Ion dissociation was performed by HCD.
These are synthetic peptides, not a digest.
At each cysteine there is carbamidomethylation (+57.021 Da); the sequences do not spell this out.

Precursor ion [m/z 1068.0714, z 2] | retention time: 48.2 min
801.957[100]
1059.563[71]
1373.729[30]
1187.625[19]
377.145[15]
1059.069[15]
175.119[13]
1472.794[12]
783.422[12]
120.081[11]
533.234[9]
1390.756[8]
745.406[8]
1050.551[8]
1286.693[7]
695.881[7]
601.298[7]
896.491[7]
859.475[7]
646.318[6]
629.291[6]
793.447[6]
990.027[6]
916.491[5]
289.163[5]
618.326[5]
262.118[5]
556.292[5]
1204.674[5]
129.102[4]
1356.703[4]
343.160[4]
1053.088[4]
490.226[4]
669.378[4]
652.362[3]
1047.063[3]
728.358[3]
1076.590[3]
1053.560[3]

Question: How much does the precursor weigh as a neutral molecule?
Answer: The value is 2134.128 Da, the product of (m/z − 1.00728) and 2.

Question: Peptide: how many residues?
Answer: Residues: 18.

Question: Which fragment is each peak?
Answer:
y1: 175.119
y2: 289.163
y8: 1076.590
y10++: 652.362
y11: 1390.756
y11++: 695.881
y12++: 745.406
y13++: 801.957
y14++: 859.475
y15++: 916.491
y16++: 990.027
b5: 533.234
b6: 646.318
b10: 1059.563
y4-NH3: 556.292
y5-NH3: 669.378
y6-NH3: 783.422
y7-NH3: 896.491
y9-NH3: 1187.625
y10-NH3: 1286.693
y11-NH3: 1373.729
y12-NH3: 1472.794
y13-NH3++: 793.447
b6-NH3: 629.291
b7-NH3: 728.358
a2: 129.102
a6: 618.326
prec-H2O++: 1059.069
int. FN: 262.118
int. NDL: 343.160
int. FND: 377.145
int. FNDL: 490.226
imm. F: 120.081

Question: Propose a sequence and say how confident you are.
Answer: GVFNDLVSVQYLNLQRNR
Posterior probability: 0.99
Close rivals: nothing close